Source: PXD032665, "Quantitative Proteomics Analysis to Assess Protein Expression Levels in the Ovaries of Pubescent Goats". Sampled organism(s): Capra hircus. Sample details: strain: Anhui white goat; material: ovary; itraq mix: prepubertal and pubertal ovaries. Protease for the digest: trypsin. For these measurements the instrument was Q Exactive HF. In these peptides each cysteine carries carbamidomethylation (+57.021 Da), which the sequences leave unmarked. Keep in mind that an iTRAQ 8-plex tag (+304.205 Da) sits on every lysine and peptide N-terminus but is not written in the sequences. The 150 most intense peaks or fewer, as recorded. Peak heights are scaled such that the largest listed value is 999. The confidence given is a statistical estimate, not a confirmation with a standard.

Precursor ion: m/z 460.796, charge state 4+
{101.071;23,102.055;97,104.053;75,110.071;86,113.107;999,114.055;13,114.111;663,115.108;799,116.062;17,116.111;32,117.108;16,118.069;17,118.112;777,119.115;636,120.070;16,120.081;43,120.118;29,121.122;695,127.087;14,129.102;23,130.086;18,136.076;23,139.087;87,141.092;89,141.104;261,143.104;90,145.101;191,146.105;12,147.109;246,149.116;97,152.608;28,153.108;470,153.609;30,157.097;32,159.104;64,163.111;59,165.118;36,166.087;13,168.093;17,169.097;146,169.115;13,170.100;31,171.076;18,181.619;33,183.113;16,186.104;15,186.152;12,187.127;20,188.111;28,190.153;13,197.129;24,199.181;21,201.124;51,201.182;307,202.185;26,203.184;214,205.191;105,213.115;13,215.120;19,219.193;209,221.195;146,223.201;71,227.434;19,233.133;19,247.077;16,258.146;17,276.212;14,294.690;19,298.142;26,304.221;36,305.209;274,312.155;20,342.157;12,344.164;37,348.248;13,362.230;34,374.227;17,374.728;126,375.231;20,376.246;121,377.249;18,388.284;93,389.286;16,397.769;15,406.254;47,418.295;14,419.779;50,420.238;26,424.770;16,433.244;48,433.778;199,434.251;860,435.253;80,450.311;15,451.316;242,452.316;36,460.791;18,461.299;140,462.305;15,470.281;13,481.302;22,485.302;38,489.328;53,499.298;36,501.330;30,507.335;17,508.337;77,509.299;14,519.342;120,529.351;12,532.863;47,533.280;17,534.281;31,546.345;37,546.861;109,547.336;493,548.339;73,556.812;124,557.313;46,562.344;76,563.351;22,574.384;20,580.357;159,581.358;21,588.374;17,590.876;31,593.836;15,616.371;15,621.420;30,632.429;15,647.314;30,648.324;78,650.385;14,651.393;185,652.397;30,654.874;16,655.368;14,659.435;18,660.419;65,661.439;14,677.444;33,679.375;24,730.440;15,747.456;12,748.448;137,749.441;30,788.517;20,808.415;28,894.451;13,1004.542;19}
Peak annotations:
y1 +K 451.316
y2 +E 580.357
y3 +A 651.393
y4 +P 748.448
y4^2+ 374.728
y5^2+ +K 590.876
b1 +E 434.251
b2 +I 547.336
b3 +I 660.419
b4^2+ +K 546.861
y2-H2O 562.344
y4-H2O 730.440
a1 406.254
a2 519.342
a3 632.429
precursor^4+ 460.791
imm(E) 102.055
tag ion 305.209
reporter 113.107
reporter 114.111
reporter 115.108
reporter 116.111
reporter 117.108
reporter 118.112
reporter 119.115
reporter 120.118
reporter 121.122
y4^2+ M+1 375.231
b1 M+1 435.253
y1 M+1 452.316
b2 M+1 548.339
y2-H2O M+1 563.351
y2 M+1 581.358
y3 M+1 652.397
Match: EIIKPAEK, 99%
Mods: only the fixed ones
Molecular formula: C63[13C]21H146N19[15N]3O22
Matched intensity: 58%
Residues the ladder does not order: none